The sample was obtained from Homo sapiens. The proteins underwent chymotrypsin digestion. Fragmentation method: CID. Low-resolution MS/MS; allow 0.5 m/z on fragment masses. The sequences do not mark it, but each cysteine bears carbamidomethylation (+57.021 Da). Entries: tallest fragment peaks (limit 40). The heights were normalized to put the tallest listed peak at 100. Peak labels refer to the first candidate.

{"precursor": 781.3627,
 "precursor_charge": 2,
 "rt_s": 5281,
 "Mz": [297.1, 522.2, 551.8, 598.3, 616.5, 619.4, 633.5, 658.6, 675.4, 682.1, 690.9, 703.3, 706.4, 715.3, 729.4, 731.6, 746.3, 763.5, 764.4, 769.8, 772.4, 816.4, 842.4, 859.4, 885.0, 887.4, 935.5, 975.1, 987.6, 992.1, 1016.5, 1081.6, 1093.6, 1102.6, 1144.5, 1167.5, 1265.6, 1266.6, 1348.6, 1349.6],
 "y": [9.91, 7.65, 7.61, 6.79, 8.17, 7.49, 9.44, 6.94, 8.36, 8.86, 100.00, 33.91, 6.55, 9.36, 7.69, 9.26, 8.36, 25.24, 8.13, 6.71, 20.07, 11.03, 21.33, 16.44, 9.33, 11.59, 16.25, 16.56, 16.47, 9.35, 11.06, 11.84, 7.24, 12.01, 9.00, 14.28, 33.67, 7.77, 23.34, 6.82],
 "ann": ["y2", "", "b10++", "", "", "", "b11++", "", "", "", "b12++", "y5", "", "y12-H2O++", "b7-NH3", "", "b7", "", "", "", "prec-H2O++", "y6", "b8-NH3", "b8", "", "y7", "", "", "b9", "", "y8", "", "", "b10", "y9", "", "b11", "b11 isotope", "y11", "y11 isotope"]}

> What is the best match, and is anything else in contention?
NVGFQEALKDYDY (0.99)

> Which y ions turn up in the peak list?
y2, y5, y6, y7, y8, y9 and y11.

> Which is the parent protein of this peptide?
Beta-1,4-galactosyltransferase 1 (B4GALT1, P15291), residues 229 to 241.

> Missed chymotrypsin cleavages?
Missed sites: 3, after F4, L8 and Y11.